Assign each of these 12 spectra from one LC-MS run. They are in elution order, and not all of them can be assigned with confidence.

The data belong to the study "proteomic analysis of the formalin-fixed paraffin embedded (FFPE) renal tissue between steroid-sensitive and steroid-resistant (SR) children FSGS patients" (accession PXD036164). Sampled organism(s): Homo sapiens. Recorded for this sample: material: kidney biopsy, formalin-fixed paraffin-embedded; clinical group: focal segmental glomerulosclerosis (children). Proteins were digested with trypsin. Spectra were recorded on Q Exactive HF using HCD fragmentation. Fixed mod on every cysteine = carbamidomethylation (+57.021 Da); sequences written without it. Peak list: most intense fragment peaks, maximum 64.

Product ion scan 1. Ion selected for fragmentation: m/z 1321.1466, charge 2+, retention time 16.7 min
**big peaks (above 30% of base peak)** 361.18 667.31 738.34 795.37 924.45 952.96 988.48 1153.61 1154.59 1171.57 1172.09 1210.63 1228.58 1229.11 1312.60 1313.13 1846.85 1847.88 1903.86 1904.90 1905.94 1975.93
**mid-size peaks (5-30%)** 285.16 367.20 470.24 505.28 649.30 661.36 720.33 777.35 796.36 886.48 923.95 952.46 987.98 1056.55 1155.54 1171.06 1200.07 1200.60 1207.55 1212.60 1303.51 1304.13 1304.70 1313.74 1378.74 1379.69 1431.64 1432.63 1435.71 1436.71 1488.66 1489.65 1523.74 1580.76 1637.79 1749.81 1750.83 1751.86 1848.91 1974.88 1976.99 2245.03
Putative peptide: unidentified
Precursor neutral mass: 2640.279 Da

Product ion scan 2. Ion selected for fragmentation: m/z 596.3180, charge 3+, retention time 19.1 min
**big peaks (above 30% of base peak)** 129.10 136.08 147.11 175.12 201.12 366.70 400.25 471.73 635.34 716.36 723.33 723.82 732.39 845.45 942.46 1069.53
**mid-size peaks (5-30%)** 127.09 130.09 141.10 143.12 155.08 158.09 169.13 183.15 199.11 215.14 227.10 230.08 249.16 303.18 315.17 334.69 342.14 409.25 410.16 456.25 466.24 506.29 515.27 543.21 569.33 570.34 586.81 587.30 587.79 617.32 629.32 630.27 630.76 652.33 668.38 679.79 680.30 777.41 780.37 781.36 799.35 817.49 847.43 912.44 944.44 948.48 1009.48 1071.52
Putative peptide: YLK[Methyl]SEPIPESNDGPVK (0.70); else YLKSE[Methyl]PIPESNDGPVK (0.15)
These differ only in where the modification sits.
Source protein: Protein disulfide-isomerase A3 (PDIA3, P30101)
Precursor neutral mass: 1785.932 Da
Fragment annotation under the best match: 942.46 y9, 635.34 b5, 471.73 y9 2+, 136.08 Imm-Y, 732.39 b6, 366.70 b6 2+, 129.10 y1-H2O, 147.11 y1, 716.36 y7, 130.09 y1-NH3, 456.25 internal K[Methyl]SEP, 315.17 y6 2+, 249.16 a2, 543.21 internal PESND, 617.32 b5-H2O, 629.32 y6

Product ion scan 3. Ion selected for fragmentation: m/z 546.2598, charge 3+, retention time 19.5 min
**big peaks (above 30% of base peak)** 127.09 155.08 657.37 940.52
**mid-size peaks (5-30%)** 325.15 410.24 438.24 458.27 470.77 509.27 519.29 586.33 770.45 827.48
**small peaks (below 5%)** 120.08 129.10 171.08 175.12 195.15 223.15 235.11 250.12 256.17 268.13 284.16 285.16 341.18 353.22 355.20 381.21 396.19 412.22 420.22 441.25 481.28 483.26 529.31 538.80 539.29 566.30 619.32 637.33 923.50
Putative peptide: no confident match
Precursor neutral mass: 1635.758 Da

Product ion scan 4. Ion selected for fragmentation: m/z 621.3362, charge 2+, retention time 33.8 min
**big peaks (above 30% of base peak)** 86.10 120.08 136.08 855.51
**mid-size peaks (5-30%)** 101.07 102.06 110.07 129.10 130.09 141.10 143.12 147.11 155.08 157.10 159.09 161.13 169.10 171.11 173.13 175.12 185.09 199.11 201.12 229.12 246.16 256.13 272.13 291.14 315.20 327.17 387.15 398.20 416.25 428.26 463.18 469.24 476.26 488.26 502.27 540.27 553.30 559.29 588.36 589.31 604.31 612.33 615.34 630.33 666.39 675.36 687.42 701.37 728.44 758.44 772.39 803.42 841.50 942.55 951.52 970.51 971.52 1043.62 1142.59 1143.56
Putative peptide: [Formyl]-VYGDIIHTPAK (0.65)
Precursor neutral mass: 1240.658 Da
Fragment annotation: 86.10 Imm-L/I, 136.08 Imm-Y, 129.10 y1-H2O, 110.07 Imm-H, 147.11 y1, 201.12 y2-NH3, 951.52 y9, 315.20 y3, 476.26 y9 2+, 130.09 y1-NH3, 291.14 b2, 416.25 y4, 612.33 prec-H2O 2+, 666.39 y6, 553.30 y5, 463.18 b4

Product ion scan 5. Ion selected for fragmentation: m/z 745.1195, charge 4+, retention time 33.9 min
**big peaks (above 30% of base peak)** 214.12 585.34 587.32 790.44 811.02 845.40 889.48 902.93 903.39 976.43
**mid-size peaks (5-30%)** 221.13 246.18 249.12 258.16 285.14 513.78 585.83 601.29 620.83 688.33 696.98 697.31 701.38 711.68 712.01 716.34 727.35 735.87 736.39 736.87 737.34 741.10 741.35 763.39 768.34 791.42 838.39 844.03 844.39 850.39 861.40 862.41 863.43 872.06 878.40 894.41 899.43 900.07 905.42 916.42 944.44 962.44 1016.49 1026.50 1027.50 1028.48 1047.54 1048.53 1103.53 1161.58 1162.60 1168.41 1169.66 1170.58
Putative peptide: WERPFEVK[Methyl]DTEEEDFHVDQVTTVK (0.60); else WERPFEVKD[Methyl]TEEEDFHVDQVTTVK (0.15)
These differ only in where the modification sits.
Precursor neutral mass: 2976.449 Da
Fragment annotation under the best match: 889.48 y8, 845.40 b6, 790.44 y7, 587.32 y10 2+, 976.43 b15 2+, 811.02 b19 3+, 697.31 b16 3+ M+1, 768.34 b18 3+, 944.44 b23 3+, 513.78 y9 2+, 711.68 y18 3+, 601.29 b9 2+, 716.34 b5, 696.98 b16 3+, 894.41 b14-NH3 2+, 246.18 y2, 838.39 y14 2+

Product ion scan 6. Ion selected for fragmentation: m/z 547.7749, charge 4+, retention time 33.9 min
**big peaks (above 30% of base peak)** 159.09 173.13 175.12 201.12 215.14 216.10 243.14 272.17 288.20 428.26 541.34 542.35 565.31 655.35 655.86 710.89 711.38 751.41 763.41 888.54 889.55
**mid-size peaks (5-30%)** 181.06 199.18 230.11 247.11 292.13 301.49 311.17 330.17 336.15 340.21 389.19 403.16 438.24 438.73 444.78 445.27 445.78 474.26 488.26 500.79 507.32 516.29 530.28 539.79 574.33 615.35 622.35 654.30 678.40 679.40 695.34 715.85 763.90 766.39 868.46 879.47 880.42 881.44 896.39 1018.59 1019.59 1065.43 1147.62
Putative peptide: IEWLESHQDADIEDFK[Methyl]AK (0.35)
Precursor neutral mass: 2187.070 Da
Fragment annotation: 215.14 a2, 159.09 Imm-W, 751.41 y6, 201.12 y2-NH3, 243.14 b2, 507.32 y4, 622.35 y5, 880.42 y15 2+, 715.85 y12 2+

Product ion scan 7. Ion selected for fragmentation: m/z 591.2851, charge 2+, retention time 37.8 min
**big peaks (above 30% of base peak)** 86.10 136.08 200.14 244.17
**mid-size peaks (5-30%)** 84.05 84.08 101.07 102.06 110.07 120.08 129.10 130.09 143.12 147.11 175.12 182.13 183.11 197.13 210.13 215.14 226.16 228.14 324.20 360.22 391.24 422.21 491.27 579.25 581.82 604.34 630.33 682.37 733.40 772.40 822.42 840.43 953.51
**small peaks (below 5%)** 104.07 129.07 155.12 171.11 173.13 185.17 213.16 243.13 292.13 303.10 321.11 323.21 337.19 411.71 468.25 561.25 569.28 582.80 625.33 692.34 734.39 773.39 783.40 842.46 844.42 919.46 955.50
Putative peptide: [Formyl]-EYQELMNVK (0.70)
Precursor neutral mass: 1180.556 Da
Fragment annotation: 86.10 Imm-L/I, 136.08 Imm-Y, 129.10 y1-H2O, 147.11 y1, 84.08 Imm-K-NH3, 101.07 Imm-Q, 84.05 Imm-E-H2O, 130.09 y1-NH3, 733.40 y6, 102.06 Imm-E, 491.27 y4, 604.34 y5, 360.22 y3, 321.11 b2, 844.42 y7-NH3, 303.10 b2-H2O

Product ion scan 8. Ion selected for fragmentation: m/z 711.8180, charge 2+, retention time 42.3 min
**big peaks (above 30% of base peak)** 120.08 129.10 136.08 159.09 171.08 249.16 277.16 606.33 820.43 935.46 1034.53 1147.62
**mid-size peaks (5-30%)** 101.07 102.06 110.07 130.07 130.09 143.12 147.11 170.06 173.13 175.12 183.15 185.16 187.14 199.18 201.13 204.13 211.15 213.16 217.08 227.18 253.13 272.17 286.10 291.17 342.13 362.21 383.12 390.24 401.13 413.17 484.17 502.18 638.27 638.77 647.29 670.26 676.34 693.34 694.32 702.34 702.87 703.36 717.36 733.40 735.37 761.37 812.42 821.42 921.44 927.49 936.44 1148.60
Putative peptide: [Formyl]-AADDTWEPFASGK (0.90)
Precursor mass error: +8.1 ppm
Source protein: Transthyretin (TTR, P02766)
Precursor neutral mass: 1421.621 Da
Fragment annotation: 606.33 y6, 120.08 Imm-F, 129.10 y1-H2O, 171.08 b2, 159.09 Imm-W, 291.17 y3, 147.11 y1, 921.44 y8, 735.37 y7, 717.36 y7-H2O, 286.10 b3, 502.18 b5, 102.06 Imm-E, 362.21 y4, 484.17 b5-H2O, 130.09 y1-NH3, 401.13 b4, 670.26 b6-H2O, 204.13 y2, 383.12 b4-H2O

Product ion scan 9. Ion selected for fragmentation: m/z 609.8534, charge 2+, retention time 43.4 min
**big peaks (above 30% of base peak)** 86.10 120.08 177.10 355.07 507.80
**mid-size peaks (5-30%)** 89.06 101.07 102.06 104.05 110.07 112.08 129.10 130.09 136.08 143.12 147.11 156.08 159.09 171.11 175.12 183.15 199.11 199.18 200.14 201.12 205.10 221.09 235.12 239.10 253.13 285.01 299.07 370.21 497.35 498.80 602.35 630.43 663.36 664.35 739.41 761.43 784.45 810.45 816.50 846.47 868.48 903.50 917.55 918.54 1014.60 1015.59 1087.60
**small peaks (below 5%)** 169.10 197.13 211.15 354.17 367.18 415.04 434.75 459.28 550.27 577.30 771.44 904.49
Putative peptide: GFPTWLK[Methyl]LDK (0.70); else GFPTWLKLD[Methyl]K (0.15)
These differ only in where the modification sits.
Source protein: Ezrin (EZR, P15311)
Precursor neutral mass: 1217.692 Da
Fragment annotation under the best match: 86.10 Imm-L/I, 507.80 y8 2+, 120.08 Imm-F, 177.10 a2, 129.10 y1-H2O, 816.50 y6, 1014.60 y8, 147.11 y1, 917.55 y7, 171.11 internal PT-CO, 199.11 internal PT, 130.09 y1-NH3, 630.43 y5, 159.09 Imm-W, 205.10 b2, 498.80 y8-H2O 2+, 459.28 y7 2+

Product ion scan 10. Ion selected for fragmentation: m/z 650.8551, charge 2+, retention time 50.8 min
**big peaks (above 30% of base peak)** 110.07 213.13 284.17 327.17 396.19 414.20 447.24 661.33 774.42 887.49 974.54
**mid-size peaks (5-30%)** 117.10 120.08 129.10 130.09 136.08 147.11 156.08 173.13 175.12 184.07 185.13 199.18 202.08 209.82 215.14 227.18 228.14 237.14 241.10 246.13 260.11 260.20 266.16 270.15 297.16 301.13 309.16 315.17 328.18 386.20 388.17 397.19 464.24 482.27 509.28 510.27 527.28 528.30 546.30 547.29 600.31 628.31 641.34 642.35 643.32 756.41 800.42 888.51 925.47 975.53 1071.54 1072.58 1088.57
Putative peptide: [Formyl]-ALNSIIDVYHK (0.90)
Precursor mass error: +10.3 ppm
Source protein: Protein S100-A8 (S100A8, P05109)
Precursor neutral mass: 1299.696 Da
Fragment annotation: 774.42 y6, 396.19 b4-H2O, 661.33 y5, 213.13 b2, 284.17 y2, 974.54 y8, 887.49 y7, 110.07 Imm-H, 327.17 b3, 447.24 y3, 414.20 b4, 185.13 a2, 546.30 y4, 147.11 y1, 129.10 y1-H2O, 509.28 b5-H2O, 266.16 y2-H2O, 301.13 internal YH, 1088.57 y9, 202.08 internal NS, 136.08 Imm-Y, 228.14 internal LN, 130.09 y1-NH3, 184.07 internal NS-H2O, 199.18 internal II-CO, 756.41 y6-H2O, 643.32 y5-H2O, 386.20 a4, 642.35 prec-NH3 2+, 297.16 internal LNS-H2O, 315.17 internal LNS, 528.30 y4-H2O, 527.28 b5, 227.18 internal II

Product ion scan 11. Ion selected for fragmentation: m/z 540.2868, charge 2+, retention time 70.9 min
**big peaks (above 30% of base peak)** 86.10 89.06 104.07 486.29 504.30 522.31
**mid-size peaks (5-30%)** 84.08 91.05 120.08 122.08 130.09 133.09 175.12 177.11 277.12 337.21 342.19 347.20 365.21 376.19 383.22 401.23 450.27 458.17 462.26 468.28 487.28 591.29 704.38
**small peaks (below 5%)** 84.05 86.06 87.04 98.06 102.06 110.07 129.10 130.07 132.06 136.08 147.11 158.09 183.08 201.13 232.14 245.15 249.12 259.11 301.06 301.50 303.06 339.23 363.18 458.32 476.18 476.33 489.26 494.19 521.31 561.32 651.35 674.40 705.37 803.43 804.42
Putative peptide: [Formyl]-TFVLEVMGR (0.70)
Precursor neutral mass: 1078.559 Da
Fragment annotation: 86.10 Imm-L/I, 120.08 Imm-F, 704.38 y6, 591.29 y5, 277.12 b2, 376.19 b3, 462.26 y4, 175.12 y1, 232.14 y2, 102.06 a1, 259.11 b2-H2O, 363.18 y3, 249.12 a2, 803.43 y7, 489.26 b4, 84.05 Imm-E-H2O, 158.09 y1-NH3

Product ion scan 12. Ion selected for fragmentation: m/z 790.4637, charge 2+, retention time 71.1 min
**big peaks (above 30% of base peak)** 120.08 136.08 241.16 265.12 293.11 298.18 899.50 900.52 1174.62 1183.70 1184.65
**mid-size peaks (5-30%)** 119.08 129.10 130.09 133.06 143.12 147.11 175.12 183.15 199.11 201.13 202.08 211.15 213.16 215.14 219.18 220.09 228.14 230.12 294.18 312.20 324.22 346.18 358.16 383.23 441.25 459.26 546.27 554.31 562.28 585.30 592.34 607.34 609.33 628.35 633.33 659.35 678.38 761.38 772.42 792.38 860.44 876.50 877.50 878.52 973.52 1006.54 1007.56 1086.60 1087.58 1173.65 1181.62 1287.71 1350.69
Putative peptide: [Formyl]-VLGVPIIVQASQAEK (0.80)
Precursor neutral mass: 1578.913 Da
Fragment annotation: 298.18 b3, 241.16 b2, 1287.71 b13-NH3, 129.10 y1-H2O, 761.38 y7, 860.44 y8, 147.11 y1, 592.34 y11 2+, 973.52 y9, 1086.60 y10, 562.28 y5, 633.33 y6, 213.16 a2, 130.09 y1-NH3